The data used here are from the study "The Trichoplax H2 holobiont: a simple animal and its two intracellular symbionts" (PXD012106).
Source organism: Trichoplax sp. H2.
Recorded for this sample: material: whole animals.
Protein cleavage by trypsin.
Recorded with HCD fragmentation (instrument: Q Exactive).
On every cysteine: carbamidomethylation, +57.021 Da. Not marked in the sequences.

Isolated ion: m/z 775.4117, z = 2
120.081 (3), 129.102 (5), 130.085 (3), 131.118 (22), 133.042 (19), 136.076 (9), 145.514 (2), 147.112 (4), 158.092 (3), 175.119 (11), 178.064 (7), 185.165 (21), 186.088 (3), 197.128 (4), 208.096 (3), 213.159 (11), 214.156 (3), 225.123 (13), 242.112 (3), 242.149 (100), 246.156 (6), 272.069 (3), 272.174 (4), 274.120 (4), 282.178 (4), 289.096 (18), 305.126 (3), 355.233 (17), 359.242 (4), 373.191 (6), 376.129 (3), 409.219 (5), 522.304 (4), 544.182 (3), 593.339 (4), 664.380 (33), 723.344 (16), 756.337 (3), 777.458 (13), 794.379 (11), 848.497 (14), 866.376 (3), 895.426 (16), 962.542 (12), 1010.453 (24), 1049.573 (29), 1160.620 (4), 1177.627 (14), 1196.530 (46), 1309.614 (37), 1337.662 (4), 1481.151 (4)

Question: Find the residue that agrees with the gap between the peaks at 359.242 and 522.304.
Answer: The two peaks differ by 163.062; this matches tyrosine (Y), residue mass 163.063.

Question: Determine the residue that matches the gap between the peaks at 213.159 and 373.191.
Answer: Observed difference: 160.032. Matching residue: cysteine (C) with carbamidomethylation. Residue mass: 160.031.

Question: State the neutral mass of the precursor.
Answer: The expression (m/z − 1.00728) × 2 evaluates to 1548.809 Da.

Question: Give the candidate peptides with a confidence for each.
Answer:
  VLCQSNAIAAYLAR [confident]

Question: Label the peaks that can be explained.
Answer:
y1+ +R: 175.119
y2+ +A: 246.156
y3+ +L: 359.242
y4+ +Y: 522.304
y5+ +A: 593.339
y6+ +A: 664.380
y7+ +I: 777.458
y8+ +A: 848.497
y9+ +N: 962.542
y10+ +S: 1049.573
y11+ +Q: 1177.627
y12+ +C: 1337.662
b2+ +VL: 213.159
b3+ +C: 373.191
y1-NH3+: 158.092
b7-NH3+: 756.337
a2+: 185.165
int. CQS: 376.129
C(cam) immonium: 133.042
Y immonium: 136.076
Probable second peptide in the scan: LQIWDTAGQESFR/2 at m/z 775.88, with b2+ 242.149, b3+ 355.233, y3+ 409.219, y6+ 723.344, y7+ 794.379, y8+ 895.426, y9+ 1010.453, y10+ 1196.530, y11+ 1309.614